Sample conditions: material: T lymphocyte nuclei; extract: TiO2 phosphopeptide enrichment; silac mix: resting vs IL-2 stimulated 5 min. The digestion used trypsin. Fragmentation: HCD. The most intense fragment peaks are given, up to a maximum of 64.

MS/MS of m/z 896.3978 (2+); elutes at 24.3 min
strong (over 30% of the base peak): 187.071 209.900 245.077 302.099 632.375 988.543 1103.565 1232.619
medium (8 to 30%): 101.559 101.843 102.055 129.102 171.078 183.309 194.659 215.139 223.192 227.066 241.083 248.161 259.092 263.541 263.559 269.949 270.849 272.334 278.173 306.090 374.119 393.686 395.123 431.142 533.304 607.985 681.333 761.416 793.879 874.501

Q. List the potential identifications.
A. GEDEEEN[+0.9840]NLEVRETK
Chance of being right: 98%

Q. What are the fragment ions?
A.
* 102.055 = immonium E
* 129.102 = y1-H2O
* 187.071 = b2
* 227.066 = internal-ED-H2O
* 241.083 = internal-EE-H2O
* 245.077 = internal-ED
* 248.161 = y2
* 259.092 = internal-EE
* 302.099 = b3
* 374.119 = internal-EDE
* 431.142 = b4
* 533.304 = y4
* 632.375 = y5
* 681.333 = y11 2+
* 761.416 = y6
* 874.501 = y7
* 988.543 = y8
* 1103.565 = y9
* 1232.619 = y10

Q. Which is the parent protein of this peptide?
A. Dolichyl-diphosphooligosaccharide--protein glycosyltransferase subunit 1 (RPN1, P04843), residues 90 to 104.

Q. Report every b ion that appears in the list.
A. b2, b3 and b4.